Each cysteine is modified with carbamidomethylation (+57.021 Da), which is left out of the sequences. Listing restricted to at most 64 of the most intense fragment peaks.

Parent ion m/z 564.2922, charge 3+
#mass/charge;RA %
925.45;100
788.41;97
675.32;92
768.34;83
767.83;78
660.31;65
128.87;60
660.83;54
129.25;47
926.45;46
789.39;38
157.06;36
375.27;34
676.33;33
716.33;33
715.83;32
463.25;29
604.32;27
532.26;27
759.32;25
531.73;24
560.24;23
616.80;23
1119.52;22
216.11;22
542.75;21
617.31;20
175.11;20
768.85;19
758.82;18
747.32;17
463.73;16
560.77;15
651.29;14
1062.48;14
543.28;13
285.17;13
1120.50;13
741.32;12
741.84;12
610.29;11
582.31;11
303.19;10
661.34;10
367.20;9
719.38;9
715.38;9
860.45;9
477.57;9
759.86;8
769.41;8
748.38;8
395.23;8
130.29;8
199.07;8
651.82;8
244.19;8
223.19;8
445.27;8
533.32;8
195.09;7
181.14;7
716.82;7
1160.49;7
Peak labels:
m/z 925.45: y8+
m/z 788.41: y7+
m/z 675.32: y6+
m/z 768.34: y14++
m/z 660.31: y12++
m/z 926.45: y8+ 13C
m/z 789.39: y7+ 13C
m/z 157.06: b2+
m/z 375.27: y3+
m/z 676.33: y6+ 13C
m/z 463.25: y8++
m/z 604.32: y5+
m/z 532.26: y9++
m/z 560.24: y10++
m/z 616.80: y11++
m/z 1119.52: y10+
m/z 216.11: a3+
m/z 175.11: y1+
m/z 758.82: b15++ or y14-H2O++
m/z 651.29: y12-H2O++
m/z 1062.48: y9+
m/z 1120.50: y10+ 13C
m/z 715.38: y13-H2O++
m/z 244.19: b3+
Matches:
* GVSQSLGHHIANDTVR 0.99
Theoretical neutral mass: 1689.8547 Da
Intensity explained: 56%
Cleavages seen: 12 of 15
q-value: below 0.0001
Protein match: Nitrogenase protein alpha chain (nifD, O84929)
Species: Trichodesmium erythraeum
Observed mass: 1689.855 Da

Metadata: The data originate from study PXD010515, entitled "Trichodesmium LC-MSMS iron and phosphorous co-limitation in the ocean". The sample is from Trichodesmium erythraeum IMS101. Recorded for this sample: strain: IMS101. Cleaved with trypsin. What were the spectra measured on? Orbitrap Fusion. MS2 resolution: low (0.5 m/z tolerance).